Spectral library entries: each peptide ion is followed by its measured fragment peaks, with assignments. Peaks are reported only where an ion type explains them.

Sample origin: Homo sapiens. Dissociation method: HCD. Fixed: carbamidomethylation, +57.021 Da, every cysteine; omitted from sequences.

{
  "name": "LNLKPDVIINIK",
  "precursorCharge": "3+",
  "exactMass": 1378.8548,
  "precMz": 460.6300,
  "data": [[129.10, 96.3, "y1-18"], [130.09, 7.9, "y1-17"], [147.11, 14.3, "y1"], [200.14, 39.9, "a2"], [211.11, 10.9, "b2-17"], [228.14, 43.8, "b2"], [242.19, 16.6, "y2-18"], [260.20, 14.0, "y2"], [312.16, 17.1, "int(PDV)"], [341.22, 14.2, "b3"], [357.22, 8.9, "y3-17"], [374.24, 26.9, "y3"], [425.24, 11.0, "int(PDVI)"], [452.29, 6.5, "b4-17"], [456.29, 19.5, "y8^2+"], [487.33, 55.3, "y4"], [520.34, 18.4, "y9^2+"], [600.41, 32.0, "y5"], [625.39, 7.1, "y11-17^2+"], [633.90, 19.1, "y11^2+"], [652.37, 13.6, "int(PDVIIN)"], [681.40, 10.8, "b6"], [699.48, 10.1, "y6"], [763.44, 10.7, "b7-17"], [780.47, 20.1, "b7"], [893.56, 9.7, "b8"], [911.56, 100.0, "y8"]]
}
How sure: 99%

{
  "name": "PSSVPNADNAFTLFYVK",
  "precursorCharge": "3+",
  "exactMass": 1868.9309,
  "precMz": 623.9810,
  "data": [[120.08, 100.0, "immonium F"], [129.10, 23.5, "y1-18"], [130.09, 21.1, "y1-17"], [136.08, 14.1, "immonium Y"], [147.11, 57.6, "y1"], [212.10, 38.6, "int(PN)"], [254.11, 46.6, "b3-18"], [283.14, 19.1, "int(PNA)"], [343.20, 44.6, "a4"], [353.18, 43.9, "b4-18"], [362.21, 13.4, "int(FTL)"], [371.19, 77.5, "b4"], [398.17, 44.5, "int(PNAD)"], [409.24, 21.2, "y3"], [512.21, 19.2, "int(PNADN)"], [556.31, 52.5, "y4"], [582.29, 21.3, "b6"], [669.40, 17.8, "y5"], [770.45, 75.6, "y6"], [917.50, 62.9, "y7"]]
}
How sure: 90%